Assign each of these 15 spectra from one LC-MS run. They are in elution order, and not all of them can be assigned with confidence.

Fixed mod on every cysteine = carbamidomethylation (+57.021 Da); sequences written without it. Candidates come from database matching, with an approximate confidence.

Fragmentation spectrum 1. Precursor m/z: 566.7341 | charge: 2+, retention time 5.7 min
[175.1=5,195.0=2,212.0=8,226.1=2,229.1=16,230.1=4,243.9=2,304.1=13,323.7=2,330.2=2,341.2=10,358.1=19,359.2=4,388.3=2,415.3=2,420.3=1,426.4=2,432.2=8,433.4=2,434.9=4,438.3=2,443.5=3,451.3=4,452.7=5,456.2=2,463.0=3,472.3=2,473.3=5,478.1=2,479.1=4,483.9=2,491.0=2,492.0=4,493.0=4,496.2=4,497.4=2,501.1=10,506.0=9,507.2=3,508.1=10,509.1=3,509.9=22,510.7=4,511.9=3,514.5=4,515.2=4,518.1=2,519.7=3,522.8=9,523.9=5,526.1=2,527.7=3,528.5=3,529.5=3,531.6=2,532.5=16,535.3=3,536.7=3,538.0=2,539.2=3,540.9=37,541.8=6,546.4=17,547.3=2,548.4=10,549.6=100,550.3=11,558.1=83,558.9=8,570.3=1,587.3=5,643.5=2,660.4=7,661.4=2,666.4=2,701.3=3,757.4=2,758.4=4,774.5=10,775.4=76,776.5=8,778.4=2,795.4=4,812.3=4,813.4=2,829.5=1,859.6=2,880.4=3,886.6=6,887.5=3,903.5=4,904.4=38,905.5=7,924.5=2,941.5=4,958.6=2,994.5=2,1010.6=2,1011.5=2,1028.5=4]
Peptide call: NNEN(deam)NNQER [probable, 90%]; else NNENN(deam)NQER [unlikely, 10%]
Calculated mass: 1131.4541 Da; Neutral mass: 1131.454 Da
Identified fragments, assuming the first: {"558.1": "precursor-H2O++", "775.4": "y6", "904.4": "y7", "509.9": "y8++", "358.1": "b3", "546.4": "y4", "229.1": "b2", "304.1": "y2", "341.2": "b3-NH3", "212.0": "b2-NH3", "776.5": "y6 isotope", "432.2": "y3", "905.5": "y7 isotope", "660.4": "y5", "473.3": "b4", "587.3": "b5", "175.1": "y1", "359.2": "b3 isotope", "758.4": "y6-NH3", "812.3": "b7-NH3", "701.3": "b6", "757.4": "y6-H2O", "661.4": "y5 isotope", "433.4": "y3 isotope", "547.3": "y4 isotope", "813.4": "b7-NH3 isotope"}

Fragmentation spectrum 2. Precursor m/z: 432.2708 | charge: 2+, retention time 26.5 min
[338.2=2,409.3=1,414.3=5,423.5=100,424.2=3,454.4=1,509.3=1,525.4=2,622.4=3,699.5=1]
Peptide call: LQLGIPGR(+10) [possible, 45%]; else other [possible, 55%]
Neutral mass: 862.527 Da
Identified fragments: {"423.5": "precursor-H2O++", "525.4": "b5"}

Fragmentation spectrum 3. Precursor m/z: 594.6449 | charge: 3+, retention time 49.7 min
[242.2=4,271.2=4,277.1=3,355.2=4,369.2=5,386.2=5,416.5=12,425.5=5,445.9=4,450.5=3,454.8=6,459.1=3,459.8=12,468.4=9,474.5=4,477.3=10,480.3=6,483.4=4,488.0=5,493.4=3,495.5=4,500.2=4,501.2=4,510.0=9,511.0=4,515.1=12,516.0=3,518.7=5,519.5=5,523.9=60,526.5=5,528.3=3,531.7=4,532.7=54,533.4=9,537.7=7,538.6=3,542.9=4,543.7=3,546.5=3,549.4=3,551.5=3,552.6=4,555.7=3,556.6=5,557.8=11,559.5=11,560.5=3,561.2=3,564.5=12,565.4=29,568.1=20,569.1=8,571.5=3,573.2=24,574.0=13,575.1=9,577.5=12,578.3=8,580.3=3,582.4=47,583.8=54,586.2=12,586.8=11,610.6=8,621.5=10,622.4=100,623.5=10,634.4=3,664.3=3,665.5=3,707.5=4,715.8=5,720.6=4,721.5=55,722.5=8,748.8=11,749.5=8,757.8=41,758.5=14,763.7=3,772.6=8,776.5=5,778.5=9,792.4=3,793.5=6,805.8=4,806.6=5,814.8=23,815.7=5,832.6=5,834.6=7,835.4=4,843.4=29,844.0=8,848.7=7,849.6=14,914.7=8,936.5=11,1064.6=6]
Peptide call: LGIHTTLITGDSEMTGK(+8) [probable, 85%]; else other [unlikely, 15%]
Calculated mass: 1780.9120 Da; Neutral mass: 1780.913 Da
Identified fragments: {"523.9": "y10++", "573.2": "y5", "814.8": "b16++", "849.6": "b8", "416.5": "b8-H2O++ or y8++"}

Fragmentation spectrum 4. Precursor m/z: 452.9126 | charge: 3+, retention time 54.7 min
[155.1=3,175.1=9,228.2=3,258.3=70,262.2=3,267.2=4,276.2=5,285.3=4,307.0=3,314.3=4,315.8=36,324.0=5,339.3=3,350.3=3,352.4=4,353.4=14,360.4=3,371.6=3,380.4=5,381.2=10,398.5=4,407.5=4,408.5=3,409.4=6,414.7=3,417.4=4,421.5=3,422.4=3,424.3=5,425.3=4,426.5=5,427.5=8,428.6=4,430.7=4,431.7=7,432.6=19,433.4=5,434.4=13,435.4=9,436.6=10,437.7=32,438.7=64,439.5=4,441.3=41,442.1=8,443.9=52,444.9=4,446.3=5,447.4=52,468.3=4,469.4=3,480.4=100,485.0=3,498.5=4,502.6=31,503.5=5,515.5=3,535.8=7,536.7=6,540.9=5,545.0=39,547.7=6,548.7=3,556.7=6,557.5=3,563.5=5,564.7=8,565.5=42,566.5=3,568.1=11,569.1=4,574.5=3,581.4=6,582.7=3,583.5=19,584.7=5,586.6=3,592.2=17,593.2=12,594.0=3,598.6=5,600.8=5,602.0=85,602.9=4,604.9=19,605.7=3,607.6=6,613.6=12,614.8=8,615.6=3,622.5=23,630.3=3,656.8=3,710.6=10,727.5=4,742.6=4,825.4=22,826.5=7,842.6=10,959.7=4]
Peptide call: (+26)-KNESLEDALRR [probable, 85%]; else other [unlikely, 15%]
Calculated mass: 1355.7157 Da; Neutral mass: 1355.716 Da
Identified fragments: {"480.4": "y8++", "602.0": "y10++", "258.3": "y4++", "447.4": "precursor-H2O+++", "545.0": "y9++", "315.8": "y5++", "592.2": "b10++", "381.2": "b3-NH3", "842.6": "b7", "436.6": "y7++", "175.1": "y1", "727.5": "b6", "630.3": "y5", "155.1": "b1"}

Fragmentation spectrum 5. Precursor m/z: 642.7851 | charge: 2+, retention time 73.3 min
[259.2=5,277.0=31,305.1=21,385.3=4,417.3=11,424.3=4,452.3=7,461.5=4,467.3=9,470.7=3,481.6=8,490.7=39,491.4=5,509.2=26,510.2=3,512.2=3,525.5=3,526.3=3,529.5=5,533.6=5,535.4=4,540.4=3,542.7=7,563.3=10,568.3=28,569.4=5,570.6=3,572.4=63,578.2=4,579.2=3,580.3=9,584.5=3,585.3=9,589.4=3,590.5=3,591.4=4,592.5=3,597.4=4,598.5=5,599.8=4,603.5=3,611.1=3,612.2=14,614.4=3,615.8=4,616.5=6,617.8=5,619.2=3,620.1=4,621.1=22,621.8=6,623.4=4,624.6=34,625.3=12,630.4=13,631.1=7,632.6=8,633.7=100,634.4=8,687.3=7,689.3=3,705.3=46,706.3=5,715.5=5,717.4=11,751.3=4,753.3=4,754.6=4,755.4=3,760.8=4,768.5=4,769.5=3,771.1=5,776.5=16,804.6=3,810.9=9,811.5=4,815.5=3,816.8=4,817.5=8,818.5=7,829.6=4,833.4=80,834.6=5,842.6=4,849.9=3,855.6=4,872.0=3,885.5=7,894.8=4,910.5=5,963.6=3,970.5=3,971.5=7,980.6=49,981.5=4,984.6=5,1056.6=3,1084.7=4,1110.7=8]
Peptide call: (+26)-DYFGAHTYER [likely, 70%]; else other [unlikely, 30%]
Neutral mass: 1283.556 Da
Identified fragments: {"633.7": "precursor-H2O++", "833.4": "y7", "572.4": "y9++", "980.6": "y8", "705.3": "y5", "490.7": "y8++", "277.0": "a2", "568.3": "y4", "509.2": "b4", "305.1": "b2", "776.5": "y6", "417.3": "y7++", "717.4": "b6", "563.3": "y9-H2O++ or b5-NH3", "467.3": "y3", "580.3": "b5", "1110.7": "b9", "452.3": "b3", "834.6": "y7 isotope", "569.4": "y4 isotope", "706.3": "y5 isotope", "424.3": "a3", "815.5": "y7-H2O", "510.2": "b4 isotope"}

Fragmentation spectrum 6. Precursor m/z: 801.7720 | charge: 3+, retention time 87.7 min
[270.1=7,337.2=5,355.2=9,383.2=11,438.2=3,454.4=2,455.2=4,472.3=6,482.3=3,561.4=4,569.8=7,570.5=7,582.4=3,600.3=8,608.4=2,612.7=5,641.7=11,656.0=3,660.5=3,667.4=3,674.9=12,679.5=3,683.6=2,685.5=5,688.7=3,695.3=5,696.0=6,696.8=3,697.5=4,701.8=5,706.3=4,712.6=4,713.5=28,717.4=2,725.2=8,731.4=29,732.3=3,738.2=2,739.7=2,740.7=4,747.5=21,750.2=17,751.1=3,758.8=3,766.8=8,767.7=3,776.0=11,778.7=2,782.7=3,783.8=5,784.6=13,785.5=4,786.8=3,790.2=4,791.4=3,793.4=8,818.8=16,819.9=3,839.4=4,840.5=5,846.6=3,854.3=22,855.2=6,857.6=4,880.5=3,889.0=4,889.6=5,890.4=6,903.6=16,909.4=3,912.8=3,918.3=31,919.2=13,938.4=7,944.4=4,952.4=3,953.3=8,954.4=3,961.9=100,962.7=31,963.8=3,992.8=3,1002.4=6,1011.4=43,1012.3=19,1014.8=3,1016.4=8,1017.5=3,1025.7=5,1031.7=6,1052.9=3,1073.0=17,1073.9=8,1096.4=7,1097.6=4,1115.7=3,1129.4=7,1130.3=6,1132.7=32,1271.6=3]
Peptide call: (+26)-ADGLVSGAAHSTGDTVRPALQIIK [probable, 85%]; else other [unlikely, 15%]
Calculated mass: 2402.2918 Da; Neutral mass: 2402.294 Da
Identified fragments: {"961.9": "y19++", "1011.4": "y20++", "918.3": "y18++", "731.4": "y22+++", "854.3": "y16++", "750.2": "y14++", "1073.0": "b22++", "818.8": "y15++", "641.7": "y19+++", "383.2": "b4", "355.2": "y3-H2O or a4", "270.1": "b3", "685.5": "y6", "482.3": "b5", "782.7": "y7"}

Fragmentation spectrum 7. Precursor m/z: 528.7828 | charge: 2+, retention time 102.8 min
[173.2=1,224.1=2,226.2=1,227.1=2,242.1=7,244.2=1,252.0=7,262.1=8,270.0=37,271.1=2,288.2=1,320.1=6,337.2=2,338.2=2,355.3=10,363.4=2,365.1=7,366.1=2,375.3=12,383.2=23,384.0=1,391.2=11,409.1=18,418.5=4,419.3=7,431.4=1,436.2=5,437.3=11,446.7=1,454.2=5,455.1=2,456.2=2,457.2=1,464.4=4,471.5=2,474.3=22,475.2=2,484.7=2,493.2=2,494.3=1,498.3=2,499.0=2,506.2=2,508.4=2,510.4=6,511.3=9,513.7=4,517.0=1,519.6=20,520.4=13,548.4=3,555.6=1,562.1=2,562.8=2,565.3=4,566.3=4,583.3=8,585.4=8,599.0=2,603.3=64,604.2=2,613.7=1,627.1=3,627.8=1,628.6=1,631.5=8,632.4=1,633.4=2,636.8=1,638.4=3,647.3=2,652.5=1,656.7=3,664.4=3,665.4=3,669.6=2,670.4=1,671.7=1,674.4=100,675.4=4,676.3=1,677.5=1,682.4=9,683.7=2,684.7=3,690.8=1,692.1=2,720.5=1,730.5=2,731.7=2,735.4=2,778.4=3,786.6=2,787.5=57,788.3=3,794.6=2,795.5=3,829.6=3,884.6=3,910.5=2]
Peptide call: (+26)-ENLAEVLDK [likely, 65%]; else other [unlikely, 35%]
Neutral mass: 1055.551 Da
Identified fragments: {"674.4": "y6", "603.3": "y5", "787.5": "y7", "270.0": "b2", "383.2": "b3", "474.3": "y4", "519.6": "precursor-H2O++", "375.3": "y3", "437.3": "b4-NH3", "355.3": "a3", "682.4": "b6", "585.4": "y5-H2O", "262.1": "y2", "583.3": "b5", "242.1": "a2", "252.0": "b2-H2O", "365.1": "b3-H2O", "454.2": "b4", "436.2": "b4-H2O", "566.3": "b5-NH3", "565.3": "b5-H2O", "675.4": "y6 isotope", "795.5": "b7", "665.4": "b6-NH3", "664.4": "b6-H2O", "778.4": "b7-NH3", "884.6": "y8-NH3", "475.2": "y4 isotope", "910.5": "b8", "455.1": "b4 isotope", "604.2": "y5 isotope"}

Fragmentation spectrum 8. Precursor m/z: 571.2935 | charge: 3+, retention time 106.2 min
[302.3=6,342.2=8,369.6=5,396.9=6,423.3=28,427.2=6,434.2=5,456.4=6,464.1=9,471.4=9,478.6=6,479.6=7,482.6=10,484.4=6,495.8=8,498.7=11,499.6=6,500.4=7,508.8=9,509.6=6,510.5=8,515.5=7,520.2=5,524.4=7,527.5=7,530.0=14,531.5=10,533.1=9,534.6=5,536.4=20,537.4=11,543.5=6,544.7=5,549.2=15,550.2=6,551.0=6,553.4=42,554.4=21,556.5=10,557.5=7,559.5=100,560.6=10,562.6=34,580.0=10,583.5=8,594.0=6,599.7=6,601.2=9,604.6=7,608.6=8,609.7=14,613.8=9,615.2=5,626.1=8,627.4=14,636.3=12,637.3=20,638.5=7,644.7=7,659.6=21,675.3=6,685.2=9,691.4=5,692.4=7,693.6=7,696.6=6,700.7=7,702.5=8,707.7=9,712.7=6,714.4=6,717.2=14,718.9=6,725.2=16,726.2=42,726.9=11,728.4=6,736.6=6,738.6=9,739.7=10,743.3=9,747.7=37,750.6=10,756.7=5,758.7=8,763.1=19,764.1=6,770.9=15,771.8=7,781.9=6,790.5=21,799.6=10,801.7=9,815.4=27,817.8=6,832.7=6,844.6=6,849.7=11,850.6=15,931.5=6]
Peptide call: AETVEALMETTLPNGK(+8) [likely, 80%]; else other [unlikely, 20%]
Neutral mass: 1710.859 Da
Identified fragments: {"423.3": "y4 or b8++", "536.4": "y5", "637.3": "y6", "556.5": "y10++", "601.2": "b6", "714.4": "b7"}

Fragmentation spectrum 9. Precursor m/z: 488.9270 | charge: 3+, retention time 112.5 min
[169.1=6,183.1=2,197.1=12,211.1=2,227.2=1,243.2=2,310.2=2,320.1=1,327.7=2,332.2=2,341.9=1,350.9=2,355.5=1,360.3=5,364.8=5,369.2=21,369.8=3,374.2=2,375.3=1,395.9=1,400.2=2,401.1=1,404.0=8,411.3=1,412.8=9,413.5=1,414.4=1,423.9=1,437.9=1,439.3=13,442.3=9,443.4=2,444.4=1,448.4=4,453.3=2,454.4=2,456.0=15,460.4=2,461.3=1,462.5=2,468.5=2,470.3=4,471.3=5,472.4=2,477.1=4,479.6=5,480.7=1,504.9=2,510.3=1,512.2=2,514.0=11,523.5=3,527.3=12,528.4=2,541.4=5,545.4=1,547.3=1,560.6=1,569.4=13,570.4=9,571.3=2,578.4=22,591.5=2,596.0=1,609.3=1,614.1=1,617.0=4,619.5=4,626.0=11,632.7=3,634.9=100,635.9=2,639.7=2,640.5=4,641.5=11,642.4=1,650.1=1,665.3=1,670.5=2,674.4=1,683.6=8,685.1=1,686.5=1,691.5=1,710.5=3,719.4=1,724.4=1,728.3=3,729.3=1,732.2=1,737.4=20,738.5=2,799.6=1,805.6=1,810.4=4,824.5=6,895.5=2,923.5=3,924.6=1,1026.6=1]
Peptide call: (+26)-VAIEMASPLGWHK [probable, 85%]; else other [unlikely, 15%]
Calculated mass: 1463.7595 Da; Neutral mass: 1463.759 Da
Identified fragments: {"634.9": "y11++", "578.4": "y10++", "369.2": "y6++", "737.4": "y6", "439.3": "b4", "569.4": "y10-H2O++", "197.1": "b2", "527.3": "y4", "514.0": "y9++", "641.5": "b6", "626.0": "y11-H2O++", "412.8": "y7++", "169.1": "a2", "824.5": "y7", "364.8": "b7++", "448.4": "y8++", "470.3": "y3", "640.5": "y5", "710.5": "b7-H2O", "728.3": "b7", "895.5": "y8", "310.2": "b3", "670.5": "y12++", "528.4": "y4 isotope", "738.5": "y6 isotope", "642.4": "b6 isotope", "729.3": "b7 isotope"}

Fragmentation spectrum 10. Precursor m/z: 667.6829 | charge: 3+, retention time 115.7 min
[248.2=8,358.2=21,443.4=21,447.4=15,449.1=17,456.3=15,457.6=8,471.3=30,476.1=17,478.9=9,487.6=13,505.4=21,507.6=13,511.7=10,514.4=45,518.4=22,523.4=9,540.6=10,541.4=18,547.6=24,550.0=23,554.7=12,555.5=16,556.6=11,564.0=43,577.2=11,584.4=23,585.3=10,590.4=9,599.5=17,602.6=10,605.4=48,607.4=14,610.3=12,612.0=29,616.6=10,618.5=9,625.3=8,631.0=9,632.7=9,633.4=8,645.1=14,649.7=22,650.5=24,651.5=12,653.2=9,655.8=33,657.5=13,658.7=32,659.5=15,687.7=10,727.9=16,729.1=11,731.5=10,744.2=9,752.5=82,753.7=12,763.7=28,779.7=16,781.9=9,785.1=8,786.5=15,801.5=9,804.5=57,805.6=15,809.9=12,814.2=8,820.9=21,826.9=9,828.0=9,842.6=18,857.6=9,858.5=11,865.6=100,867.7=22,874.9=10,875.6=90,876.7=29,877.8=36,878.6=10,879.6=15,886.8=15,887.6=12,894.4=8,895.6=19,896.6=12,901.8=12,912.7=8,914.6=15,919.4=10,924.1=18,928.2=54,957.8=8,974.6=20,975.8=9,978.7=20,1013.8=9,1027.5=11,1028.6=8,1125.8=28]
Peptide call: (+26)-MNKTDLINAVAEQADLTK [likely, 70%]; else other [unlikely, 30%]
Neutral mass: 2000.027 Da
Identified fragments: {"865.6": "y16++", "875.6": "y8", "804.5": "y7", "928.2": "b17++", "514.4": "b9++", "564.0": "b10++", "877.8": "b16++", "876.7": "y8 isotope", "763.7": "b14++", "547.6": "y5", "974.6": "y9", "842.6": "b7", "599.5": "b11++ or b5-NH3", "805.6": "y7 isotope", "1027.5": "b9", "523.4": "y10++", "801.5": "y15++", "975.8": "y9 isotope", "248.2": "y2"}

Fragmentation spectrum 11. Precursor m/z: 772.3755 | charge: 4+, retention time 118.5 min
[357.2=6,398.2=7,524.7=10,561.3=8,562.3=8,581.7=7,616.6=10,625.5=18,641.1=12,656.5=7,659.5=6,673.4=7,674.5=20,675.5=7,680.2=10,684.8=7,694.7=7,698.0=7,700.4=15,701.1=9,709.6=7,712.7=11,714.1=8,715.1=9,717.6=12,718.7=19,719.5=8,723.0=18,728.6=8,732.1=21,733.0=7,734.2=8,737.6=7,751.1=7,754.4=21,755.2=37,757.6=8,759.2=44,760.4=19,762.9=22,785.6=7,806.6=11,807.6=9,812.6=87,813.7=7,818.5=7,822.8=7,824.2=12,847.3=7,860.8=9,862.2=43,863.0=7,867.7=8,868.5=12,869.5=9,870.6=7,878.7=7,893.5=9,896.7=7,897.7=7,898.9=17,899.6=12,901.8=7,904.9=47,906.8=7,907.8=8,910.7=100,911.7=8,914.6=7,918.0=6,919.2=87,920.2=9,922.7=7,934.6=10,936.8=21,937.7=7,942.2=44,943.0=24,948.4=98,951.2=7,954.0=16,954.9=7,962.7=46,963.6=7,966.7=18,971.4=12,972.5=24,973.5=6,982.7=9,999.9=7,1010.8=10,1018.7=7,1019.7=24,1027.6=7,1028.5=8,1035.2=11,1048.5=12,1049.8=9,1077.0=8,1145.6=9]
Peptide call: DGAINKGDYNNSNVDDLINQLNHTVDVK at M+1 [possible, 45%]; else DGAINKGDYNNSN(deam)VDDLINQLNHTVDVK [unlikely, 15%]; else DGAINKGDYNNSNVDDLINQLN(deam)HTVDVK [unlikely, 10%]; else DGAINKGDYNNSNVDDLIN(deam)QLNHTVDVK [unlikely, 5%]; else other [unlikely, 25%]
Neutral mass: 3085.473 Da (M+1 peak)
Identified fragments, assuming the first: {"910.7": "y24+++", "948.4": "y25+++", "812.6": "y14++ or y7", "919.2": "y16++", "962.7": "y17++", "862.2": "y15++", "755.2": "y13++", "1019.7": "y18++", "754.4": "b8-NH3", "732.1": "b14++", "625.5": "b12++", "723.0": "b14-H2O++", "641.1": "y11++", "1048.5": "b10", "524.7": "b10++", "680.2": "y18+++ or y6-H2O", "561.3": "y5", "656.5": "b7", "357.2": "b4"}

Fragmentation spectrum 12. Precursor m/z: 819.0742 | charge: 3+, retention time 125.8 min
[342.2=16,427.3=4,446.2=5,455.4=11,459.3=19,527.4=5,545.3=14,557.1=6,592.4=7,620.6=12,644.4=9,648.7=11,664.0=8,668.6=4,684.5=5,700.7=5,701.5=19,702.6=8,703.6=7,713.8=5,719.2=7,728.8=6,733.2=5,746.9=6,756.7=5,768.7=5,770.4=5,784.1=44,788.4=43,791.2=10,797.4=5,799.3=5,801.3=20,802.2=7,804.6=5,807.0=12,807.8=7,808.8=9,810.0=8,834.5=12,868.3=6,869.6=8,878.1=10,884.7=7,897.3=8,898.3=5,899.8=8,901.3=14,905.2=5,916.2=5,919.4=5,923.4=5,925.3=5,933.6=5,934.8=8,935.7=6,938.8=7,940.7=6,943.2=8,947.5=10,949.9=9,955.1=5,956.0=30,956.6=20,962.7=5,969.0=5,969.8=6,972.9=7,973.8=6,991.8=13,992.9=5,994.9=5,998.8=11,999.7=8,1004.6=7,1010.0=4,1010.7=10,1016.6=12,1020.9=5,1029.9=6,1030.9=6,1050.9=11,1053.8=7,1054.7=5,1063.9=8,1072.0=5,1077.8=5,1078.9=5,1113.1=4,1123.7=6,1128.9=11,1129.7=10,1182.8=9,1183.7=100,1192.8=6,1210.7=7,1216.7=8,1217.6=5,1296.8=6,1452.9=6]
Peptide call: VN(deam)CVAPGPFWSPLQISGGQPQSK [probable, 90%]
Calculated mass: 2454.2002 Da; Neutral mass: 2454.201 Da
Identified fragments: {"788.4": "y8", "956.0": "y18++", "701.5": "y7", "459.3": "y4", "545.3": "b5", "901.3": "y9", "991.8": "y19++", "620.6": "y12++", "834.5": "b15++", "878.1": "b16++", "644.4": "y6", "934.8": "b18++", "664.0": "y13++", "702.6": "y7 isotope", "1216.7": "b11", "770.4": "y8-H2O", "1217.6": "b11 isotope"}

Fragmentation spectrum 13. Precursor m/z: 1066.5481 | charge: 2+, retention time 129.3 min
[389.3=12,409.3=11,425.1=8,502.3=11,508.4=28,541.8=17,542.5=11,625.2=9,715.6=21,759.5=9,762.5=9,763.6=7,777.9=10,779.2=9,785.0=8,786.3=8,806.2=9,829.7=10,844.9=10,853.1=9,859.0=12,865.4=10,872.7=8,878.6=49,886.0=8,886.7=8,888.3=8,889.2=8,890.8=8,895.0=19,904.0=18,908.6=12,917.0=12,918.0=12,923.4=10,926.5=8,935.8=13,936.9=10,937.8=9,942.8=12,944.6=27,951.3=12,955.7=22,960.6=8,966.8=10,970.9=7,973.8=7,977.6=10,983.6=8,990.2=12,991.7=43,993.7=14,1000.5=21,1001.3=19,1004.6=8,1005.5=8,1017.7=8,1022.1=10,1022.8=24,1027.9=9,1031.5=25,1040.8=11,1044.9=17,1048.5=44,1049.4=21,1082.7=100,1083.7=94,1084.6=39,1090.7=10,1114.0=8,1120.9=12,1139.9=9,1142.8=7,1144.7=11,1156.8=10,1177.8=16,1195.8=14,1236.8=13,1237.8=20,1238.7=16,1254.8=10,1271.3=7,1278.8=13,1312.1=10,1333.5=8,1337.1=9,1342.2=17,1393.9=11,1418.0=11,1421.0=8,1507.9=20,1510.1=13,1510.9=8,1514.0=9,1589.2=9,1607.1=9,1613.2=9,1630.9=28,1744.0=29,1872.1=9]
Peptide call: (+26)-ADITVVNDTGELYNVINQK [likely, 80%]; else other [unlikely, 20%]
Neutral mass: 2131.082 Da
Identified fragments: {"878.6": "y7", "991.7": "y8", "1744.0": "b16", "508.4": "b5-H2O", "1630.9": "b15", "955.7": "b9", "715.6": "y6", "1507.9": "y13", "1237.8": "b12-NH3", "1177.8": "y10", "1238.7": "b12-NH3 isotope", "1236.8": "b12-H2O", "1278.8": "y11", "1120.9": "y9", "389.3": "y3", "502.3": "y4", "1393.9": "y12", "409.3": "b4-H2O", "1418.0": "b13", "1254.8": "b12", "1607.1": "y14", "1514.0": "b14-H2O", "960.6": "y17++", "973.8": "y8-H2O"}

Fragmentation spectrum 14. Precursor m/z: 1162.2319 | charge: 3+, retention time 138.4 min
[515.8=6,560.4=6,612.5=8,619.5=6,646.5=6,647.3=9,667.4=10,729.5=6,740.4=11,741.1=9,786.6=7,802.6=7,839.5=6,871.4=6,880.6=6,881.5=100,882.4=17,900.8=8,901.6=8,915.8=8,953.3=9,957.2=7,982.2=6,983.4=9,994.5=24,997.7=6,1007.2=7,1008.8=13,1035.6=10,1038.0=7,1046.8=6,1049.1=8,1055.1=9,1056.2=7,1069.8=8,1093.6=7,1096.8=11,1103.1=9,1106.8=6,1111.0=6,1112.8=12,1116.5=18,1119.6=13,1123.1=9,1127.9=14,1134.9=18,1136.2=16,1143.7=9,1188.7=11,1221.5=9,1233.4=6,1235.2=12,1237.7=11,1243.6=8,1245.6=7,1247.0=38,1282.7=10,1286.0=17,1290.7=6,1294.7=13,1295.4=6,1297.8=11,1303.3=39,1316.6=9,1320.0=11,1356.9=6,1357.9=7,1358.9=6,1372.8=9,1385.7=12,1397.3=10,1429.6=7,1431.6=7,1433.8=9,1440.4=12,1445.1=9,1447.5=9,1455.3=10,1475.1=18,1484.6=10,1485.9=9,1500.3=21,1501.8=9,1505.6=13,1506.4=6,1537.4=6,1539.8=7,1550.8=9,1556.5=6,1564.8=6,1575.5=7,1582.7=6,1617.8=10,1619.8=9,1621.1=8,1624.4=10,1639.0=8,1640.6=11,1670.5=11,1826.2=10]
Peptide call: AQGLEIGAQN(deam)TYFEDNGAFTGETSPVALADLGVK [unlikely, 30%]; else AQGLEIGAQNTYFEDN(deam)GAFTGETSPVALADLGVK [unlikely, 20%]; else AQGLEIGAQ(deam)NTYFEDNGAFTGETSPVALADLGVK [unlikely, 5%]; else other [possible, 45%]
Neutral mass: 3483.674 Da
Identified fragments, assuming the first: {"1119.6": "y22++", "1385.7": "b27++", "740.4": "b8", "1282.7": "y13-NH3", "983.4": "b10", "1069.8": "y11", "612.5": "b6", "786.6": "y8", "1093.6": "b21++", "1582.7": "b31-H2O++", "1356.9": "y14", "729.5": "y15++"}

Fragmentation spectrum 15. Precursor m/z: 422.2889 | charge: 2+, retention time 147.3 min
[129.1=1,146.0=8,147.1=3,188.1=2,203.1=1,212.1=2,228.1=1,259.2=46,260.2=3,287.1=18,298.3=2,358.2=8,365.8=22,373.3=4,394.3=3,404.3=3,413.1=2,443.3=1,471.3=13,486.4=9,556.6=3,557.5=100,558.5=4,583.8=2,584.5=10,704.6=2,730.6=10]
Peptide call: (+26)-LFALLIK [likely, 70%]; else other [unlikely, 30%]
Neutral mass: 842.563 Da
Identified fragments: {"557.5": "y5", "259.2": "a2", "287.1": "b2", "471.3": "b4", "584.5": "b5", "486.4": "y4", "358.2": "b3", "558.5": "y5 isotope", "373.3": "y3"}

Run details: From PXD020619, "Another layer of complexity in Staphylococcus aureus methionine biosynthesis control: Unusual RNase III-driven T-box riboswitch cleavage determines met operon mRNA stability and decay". The sample is from Staphylococcus aureus subsp. aureus str. Newman. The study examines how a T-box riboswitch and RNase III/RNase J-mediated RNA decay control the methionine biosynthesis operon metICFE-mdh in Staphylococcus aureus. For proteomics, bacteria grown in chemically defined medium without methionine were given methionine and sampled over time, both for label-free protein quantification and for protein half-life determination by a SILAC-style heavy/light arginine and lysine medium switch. The digestion used trypsin. The technique used to fragment the peptides was CID. Fragments were measured at unit resolution, so match them within 0.5 m/z.